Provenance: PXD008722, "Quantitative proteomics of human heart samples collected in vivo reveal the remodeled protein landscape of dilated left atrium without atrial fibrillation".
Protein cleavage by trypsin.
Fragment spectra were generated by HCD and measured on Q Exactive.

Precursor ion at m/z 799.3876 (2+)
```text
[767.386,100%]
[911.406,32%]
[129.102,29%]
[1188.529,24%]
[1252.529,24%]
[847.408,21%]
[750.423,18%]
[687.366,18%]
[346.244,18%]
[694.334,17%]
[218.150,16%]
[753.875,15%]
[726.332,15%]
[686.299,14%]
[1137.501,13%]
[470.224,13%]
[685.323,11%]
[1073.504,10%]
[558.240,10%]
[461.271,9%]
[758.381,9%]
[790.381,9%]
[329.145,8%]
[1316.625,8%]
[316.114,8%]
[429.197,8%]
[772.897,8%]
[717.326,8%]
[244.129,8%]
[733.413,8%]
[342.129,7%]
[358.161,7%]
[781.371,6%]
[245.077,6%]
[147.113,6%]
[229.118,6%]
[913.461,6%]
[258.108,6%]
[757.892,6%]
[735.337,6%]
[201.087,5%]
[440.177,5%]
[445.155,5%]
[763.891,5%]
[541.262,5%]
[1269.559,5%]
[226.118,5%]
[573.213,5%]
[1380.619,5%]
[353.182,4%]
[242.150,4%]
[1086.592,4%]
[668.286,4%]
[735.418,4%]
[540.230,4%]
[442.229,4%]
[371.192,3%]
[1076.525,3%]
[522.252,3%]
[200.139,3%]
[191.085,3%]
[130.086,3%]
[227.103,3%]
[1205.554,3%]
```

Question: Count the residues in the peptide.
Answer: It contains 13 residues.

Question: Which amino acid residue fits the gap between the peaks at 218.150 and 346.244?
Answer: The difference is 128.094, which corresponds to lysine (K), residue mass 128.095.

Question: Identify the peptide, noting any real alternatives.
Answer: M[+15.9949]AFRYPEPEDKAK
Reliability: near certain

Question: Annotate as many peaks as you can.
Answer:
y1 147.113
y2 218.150
y3 346.244
y4 461.271
y6 687.366
y8 913.461
y9 1076.525
b4 522.252
b7 911.406
b9 1137.501
b10 1252.529
b11 1380.619
b12++ 726.332
y1-H2O 129.102
y1-NH3 130.086
y2-H2O 200.139
b5-NH3 668.286
b7-CH4SO 847.408
b9-CH4SO 1073.504
b10-CH4SO 1188.529
b11-CH4SO 1316.625
b12-H2O++ 717.326
a2 191.085
precursor-CH4SO++ 767.386
precursor-H2O++ 790.381
PED internal 342.129
PEDK internal 470.224
PEDKA internal 541.262

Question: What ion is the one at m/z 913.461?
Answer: Peak m/z 913.461 -> y8: the last 8 residues (PEPEDKAK), charge 1+.